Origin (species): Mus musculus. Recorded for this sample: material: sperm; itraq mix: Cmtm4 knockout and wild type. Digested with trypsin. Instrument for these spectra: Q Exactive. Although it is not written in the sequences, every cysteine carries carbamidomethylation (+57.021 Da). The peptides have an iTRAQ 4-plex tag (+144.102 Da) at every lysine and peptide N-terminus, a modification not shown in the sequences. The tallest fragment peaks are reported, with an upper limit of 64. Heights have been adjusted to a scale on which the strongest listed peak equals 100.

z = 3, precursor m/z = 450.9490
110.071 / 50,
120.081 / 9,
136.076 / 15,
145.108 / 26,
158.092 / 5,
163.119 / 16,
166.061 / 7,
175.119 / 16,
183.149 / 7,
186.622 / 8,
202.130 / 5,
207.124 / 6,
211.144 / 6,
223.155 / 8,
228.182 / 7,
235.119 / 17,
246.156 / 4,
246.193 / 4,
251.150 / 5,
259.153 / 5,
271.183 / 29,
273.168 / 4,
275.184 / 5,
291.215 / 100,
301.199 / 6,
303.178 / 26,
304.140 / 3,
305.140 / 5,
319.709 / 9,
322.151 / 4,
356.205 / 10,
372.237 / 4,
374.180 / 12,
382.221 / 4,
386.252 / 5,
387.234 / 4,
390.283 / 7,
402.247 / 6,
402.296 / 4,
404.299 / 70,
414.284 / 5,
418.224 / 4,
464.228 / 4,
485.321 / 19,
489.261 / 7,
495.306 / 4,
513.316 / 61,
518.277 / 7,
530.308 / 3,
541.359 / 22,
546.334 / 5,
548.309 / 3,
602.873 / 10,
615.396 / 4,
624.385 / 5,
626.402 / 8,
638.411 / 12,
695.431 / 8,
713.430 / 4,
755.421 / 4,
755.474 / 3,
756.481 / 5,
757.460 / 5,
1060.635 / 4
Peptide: GTPLISPHIK
Estimated probability: 99%
Alternative assignments: -
PTMs: only the fixed ones | Elemental formula: C57[13C]6H107N15[15N]2O15 | Monoisotopic mass: 1349.8275 Da | Mass error: -1.7 ppm | Explained intensity: 68% | Backbone bonds with an ion: 8 of 9 | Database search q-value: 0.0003 | Precursor neutral mass: 1349.825 Da | Stretches of unproven order: P3-L4
Labelled peaks:
  110.071 imm(H)
  145.108 whole tag
  183.149 PL-CO internal
  202.130 b1
  207.124 PH-CO internal
  211.144 PL internal
  223.155 HI-CO internal
  235.119 PH internal
  251.150 HI internal
  271.183 y3 2+
  275.184 a2
  291.215 y1
  303.178 b2
  304.140 SPH-H2O internal
  319.709 y4 2+
  322.151 SPH internal
  372.237 a3
  382.221 b3-H2O
  404.299 y2
  485.321 a4
  495.306 b4-H2O
  513.316 b4
  541.359 y3
  626.402 b5
  638.411 y4
  713.430 b6
  1060.635 b9